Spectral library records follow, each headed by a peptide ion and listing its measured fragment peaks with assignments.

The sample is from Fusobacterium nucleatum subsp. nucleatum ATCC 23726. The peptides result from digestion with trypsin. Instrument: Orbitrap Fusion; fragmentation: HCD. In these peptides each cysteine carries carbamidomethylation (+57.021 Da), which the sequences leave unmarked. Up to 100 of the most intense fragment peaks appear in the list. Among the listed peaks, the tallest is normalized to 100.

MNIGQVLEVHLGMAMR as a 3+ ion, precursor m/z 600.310
147.113	15	?
155.118	5	?
158.093	4	y1-17
159.092	4	?
169.061	12	?
173.129	7	?
173.452	41	?
173.461	4	?
175.119	22	y1
183.113	10	?
185.165	13	int VL-28
186.088	49	int GQ
187.072	4	?
187.144	5	?
191.082	7	?
197.128	7	?
199.181	23	?
200.140	37	int NI-28
201.069	33	?
201.123	7	int EV-28
213.160	13	int VL
215.103	4	?
215.139	9	int LE-28
218.096	11	a2
219.150	7	?
223.156	5	int HL-28
225.124	4	int LE-18
227.176	12	?
228.135	19	int NI
229.064	26	b2-17
229.118	5	int EV
235.108	5	?
237.135	6	int VH
242.151	5	?
243.134	10	int LE
244.130	5	?
246.091	100	b2
251.150	9	int HL
260.197	6	?
267.150	13	?
268.129	7	?
275.208	12	?
277.217	9	?
285.156	39	int NIG
289.133	4	y2-17
295.145	9	?
299.172	17	int IGQ
303.177	4	?
313.152	4	?
314.153	7	?
324.193	7	int VLE-18
326.153	11	?
342.203	12	int VLE
350.218	4	int VHL
359.175	7	b3
366.179	6	int EVH
370.246	6	?
377.197	11	y3
398.241	11	int IGQV
399.171	5	b4-17
408.205	21	y7^2
415.199	6	?
451.267	4	?
457.740	8	y8^2
459.257	5	?
479.261	10	int LEVH
508.236	4	y4
513.258	7	y9-18^2
522.261	6	y9^2
523.255	10	?
527.285	6	?
565.260	71	y5
567.257	5	?
572.339	4	?
578.803	14	y10^2
609.326	5	b11-17^2
619.327	4	y11-18^2
626.352	5	?
628.337	5	y11^2
631.319	5	?
678.344	65	y6
683.859	8	y12-17^2
718.391	8	?
720.878	10	y13^2
740.360	9	?
798.382	7	y7-17
815.403	84	y7
873.498	5	?
876.497	4	?
887.378	5	?
914.471	57	y8
972.575	8	?
986.424	9	?
987.430	12	?
1025.504	4	y9-18
1026.500	4	y9-18 iso1
1043.514	64	y9
1156.597	60	y10
1166.587	6	?
1255.667	23	y11
Conf.: very high

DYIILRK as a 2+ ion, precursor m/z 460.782
101.071	1	?
102.055	2	?
110.071	2	?
112.087	3	imm. R-17
115.087	3	?
116.071	1	?
119.049	2	?
120.081	10	?
129.102	16	y1-18
130.086	6	y1-17
135.068	2	?
136.076	54	imm. Y
143.118	1	?
146.060	3	?
147.113	10	y1
157.109	2	?
157.134	4	?
158.093	2	?
169.134	2	?
171.077	2	?
173.129	2	?
173.452	6	?
175.119	15	?
183.149	2	?
187.144	4	?
188.071	3	?
191.082	4	?
197.129	5	?
199.181	10	int II-28
201.124	3	?
203.103	1	?
204.135	3	?
206.081	4	?
215.139	2	?
225.171	4	?
226.119	3	?
227.176	6	int II
228.098	2	?
228.171	1	?
231.098	2	?
233.093	7	?
234.076	2	?
241.082	2	?
244.129	1	?
249.146	3	?
249.160	8	?
251.103	100	a2
251.151	3	?
253.166	6	?
259.093	3	?
260.197	6	?
261.088	2	b2-18
261.157	1	?
265.119	3	?
270.193	5	int LR
271.177	4	?
279.098	20	b2
286.152	1	?
286.188	6	y2-17
288.204	11	?
303.214	4	y2
310.213	3	?
321.737	2	y5^2
340.199	2	?
341.182	2	?
347.230	1	?
371.229	2	?
383.205	4	?
383.277	5	int ILR
389.267	2	?
392.182	3	b3
399.272	6	y3-17
400.231	17	?
401.288	28	?
416.299	20	y3
417.262	4	?
480.257	3	?
496.362	4	int IILR
497.284	14	?
503.310	1	?
512.357	5	y4-17
514.279	2	?
514.372	28	?
516.315	1	?
518.284	1	?
529.383	57	y4
531.304	9	?
543.290	1	?
557.316	1	?
566.403	2	?
574.348	4	?
602.342	3	?
625.441	4	y5-17
642.467	41	y5
645.377	4	?
647.326	2	?
660.347	3	?
700.343	3	?
717.369	15	?
808.421	3	?
Conf.: very high

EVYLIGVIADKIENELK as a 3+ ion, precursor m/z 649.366
156.102	8	?
157.097	6	int GV
157.134	2	int IA-28
171.113	8	int IG
173.450	5	?
183.113	40	?
185.129	4	int IA
185.165	4	?
199.181	15	int LI-28
201.124	100	a2
211.108	10	b2-18
225.160	8	?
226.119	4	?
227.176	8	int LI
229.119	32	b2
235.144	3	int VY-28
242.187	5	y2-18
243.134	3	int IE
244.093	5	int EN
244.129	5	int DK
249.160	49	int YL-28
260.197	23	y2
263.140	4	int VY
270.182	38	int IGV
277.155	28	int YL
284.197	13	int LIG
297.157	3	?
300.156	7	int IAD
315.167	5	int ADK
320.161	3	?
331.203	3	?
334.177	4	?
341.219	9	int GVIA
346.177	7	?
355.271	12	?
357.178	5	int IEN
371.230	4	y3-18
373.136	5	int ENE
374.172	31	b3-18
383.266	9	int LIGV
389.240	3	y3
392.182	12	b3
410.241	4	?
428.251	8	y7-18^2
433.245	4	?
437.256	4	y7^2
447.261	6	int YLIG
456.246	4	?
459.261	7	?
486.220	6	int IENE
486.257	5	y4-17
487.257	10	b4-18
494.770	5	y8^2
503.283	16	y4
518.335	4	?
523.325	3	?
530.289	11	y9^2
541.336	5	?
546.329	4	?
557.294	4	?
586.831	22	y10^2
614.315	7	y5-18
632.326	25	y5
636.365	6	y11^2
664.876	34	y12^2
670.378	4	?
671.337	3	?
679.414	3	?
697.426	8	?
712.317	4	?
721.419	20	y13^2
727.401	5	y6-18
729.343	4	?
745.411	28	y6
777.959	5	y14^2
783.356	4	?
800.381	9	?
810.509	3	?
819.404	4	?
826.468	5	?
842.428	3	?
873.506	23	y7
885.469	2	?
895.453	2	?
896.440	4	?
913.465	12	?
971.510	3	y8-17
988.532	29	y8
1026.548	5	?
1041.560	6	y9-18
1042.547	8	y9-17
1059.569	60	y9
1069.553	7	?
1154.642	3	y10-18
1155.632	5	y10-17
1172.653	35	y10
1182.637	7	?
1271.722	5	y11
1328.743	20	y12
1441.824	5	y13
Conf.: very high